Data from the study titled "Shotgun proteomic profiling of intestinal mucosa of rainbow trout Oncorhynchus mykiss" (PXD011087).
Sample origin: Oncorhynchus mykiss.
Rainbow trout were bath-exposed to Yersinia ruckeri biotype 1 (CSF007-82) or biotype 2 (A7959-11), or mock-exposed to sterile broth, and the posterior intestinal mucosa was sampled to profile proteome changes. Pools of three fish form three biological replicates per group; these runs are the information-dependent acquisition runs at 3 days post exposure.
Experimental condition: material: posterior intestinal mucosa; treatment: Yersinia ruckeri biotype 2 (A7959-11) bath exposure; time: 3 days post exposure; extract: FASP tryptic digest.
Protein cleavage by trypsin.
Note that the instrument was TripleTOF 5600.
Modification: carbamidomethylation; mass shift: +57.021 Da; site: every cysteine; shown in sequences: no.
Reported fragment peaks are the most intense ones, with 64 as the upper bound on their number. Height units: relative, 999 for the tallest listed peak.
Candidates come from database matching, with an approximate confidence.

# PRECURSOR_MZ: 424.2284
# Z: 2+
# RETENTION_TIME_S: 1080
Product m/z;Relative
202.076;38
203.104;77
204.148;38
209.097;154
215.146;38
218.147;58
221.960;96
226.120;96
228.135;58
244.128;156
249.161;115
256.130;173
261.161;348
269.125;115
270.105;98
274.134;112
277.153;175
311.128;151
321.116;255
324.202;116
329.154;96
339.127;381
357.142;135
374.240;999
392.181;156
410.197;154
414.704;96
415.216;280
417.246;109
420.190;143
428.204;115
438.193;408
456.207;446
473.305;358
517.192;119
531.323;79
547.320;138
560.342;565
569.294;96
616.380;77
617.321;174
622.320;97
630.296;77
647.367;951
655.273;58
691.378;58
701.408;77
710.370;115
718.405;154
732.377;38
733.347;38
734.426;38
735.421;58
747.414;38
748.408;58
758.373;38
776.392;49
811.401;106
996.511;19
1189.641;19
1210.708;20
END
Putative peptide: EASSVLNK (very strong)
Elemental formula: C35H62N10O14; Theoretical neutral mass: 846.4447 Da; Error: -2.9 ppm; Share of listed intensity explained: 45%; Backbone bonds with an ion: 6 of 7; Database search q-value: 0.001; Precursor neutral mass: 846.442 Da; Residues the ladder does not order: N7-K8
Annotation:
228.135	internal LN
244.128	y2-NH3
261.161	y2
270.105	b3-H2O
357.142	b4-H2O
374.240	y3
456.207	b5-H2O
473.305	y4
560.342	y5
569.294	b6-H2O
647.367	y6
718.405	y7